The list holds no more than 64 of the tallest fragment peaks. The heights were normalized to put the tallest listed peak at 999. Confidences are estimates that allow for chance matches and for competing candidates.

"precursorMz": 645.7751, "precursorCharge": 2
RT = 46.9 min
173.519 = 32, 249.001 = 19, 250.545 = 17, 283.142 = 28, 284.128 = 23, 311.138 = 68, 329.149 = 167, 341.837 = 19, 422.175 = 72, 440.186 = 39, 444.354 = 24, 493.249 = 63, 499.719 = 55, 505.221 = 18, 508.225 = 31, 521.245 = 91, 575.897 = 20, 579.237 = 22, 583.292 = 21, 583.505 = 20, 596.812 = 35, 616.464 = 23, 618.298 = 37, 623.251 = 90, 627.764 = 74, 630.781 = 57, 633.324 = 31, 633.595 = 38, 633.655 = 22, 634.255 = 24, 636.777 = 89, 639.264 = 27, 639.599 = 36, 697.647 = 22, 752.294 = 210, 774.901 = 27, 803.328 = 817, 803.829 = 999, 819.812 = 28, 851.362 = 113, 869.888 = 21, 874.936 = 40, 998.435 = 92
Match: EYFVEDTECR
Reliability: 0.99
Alternative assignments: none
Mods: none
Error: +9.5 ppm
Share of listed intensity explained: 21%
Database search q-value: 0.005
Protein: Prolyl 3-hydroxylase 2 (P3H2, Q8IVL5)
Residues: 239-248
Organism: Homo sapiens
Observed mass: 1289.536 Da
Residues the ladder does not order: E1-Y2, T7-R10
Peak labels:
173.519 = 32 (unknown), 249.001 = 19 (unknown), 250.545 = 17 (unknown), 283.142 = 28 (unknown), 284.128 = 23 (unknown), 311.138 = 68 (unknown), 329.149 = 167 (unknown), 341.837 = 19 (unknown), 422.175 = 72 (b3-H2O), 440.186 = 39 (b3), 444.354 = 24 (unknown), 493.249 = 63 (unknown), 499.719 = 55 (y8^2), 505.221 = 18 (unknown), 508.225 = 31 (y4), 521.245 = 91 (b4-H2O), 575.897 = 20 (unknown), 579.237 = 22 (unknown), 583.292 = 21 (unknown), 583.505 = 20 (unknown), 596.812 = 35 (unknown), 616.464 = 23 (unknown), 618.298 = 37 (unknown), 623.251 = 90 (y5), 627.764 = 74 (unknown), 630.781 = 57 (unknown), 633.324 = 31 (unknown), 633.595 = 38 (unknown), 633.655 = 22 (unknown), 634.255 = 24 (unknown), 636.777 = 89 (unknown), 639.264 = 27 (unknown), 639.599 = 36 (unknown), 697.647 = 22 (unknown), 752.294 = 210 (y6), 774.901 = 27 (unknown), 803.328 = 817 (unknown), 803.829 = 999 (unknown), 819.812 = 28 (unknown), 851.362 = 113 (y7), 869.888 = 21 (unknown), 874.936 = 40 (unknown), 998.435 = 92 (y8)

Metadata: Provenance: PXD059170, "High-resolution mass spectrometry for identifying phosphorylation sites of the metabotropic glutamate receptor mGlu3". The sample originates from Homo sapiens. Sample conditions: strain: HEK293F; material: purified mGlu3-beta-arrestin1-scFv30 protein complex; genotype: co-expression of FLAG-mGlu3, beta-arrestin1-scFv30 and GRK2; medium: SMM293-TII expression medium; time: 48 h post-transfection; extract: Fe-NTA phosphopeptide enrichment of tryptic digest. Cleavage enzyme: trypsin. Data were collected with CID fragmentation on Orbitrap Fusion.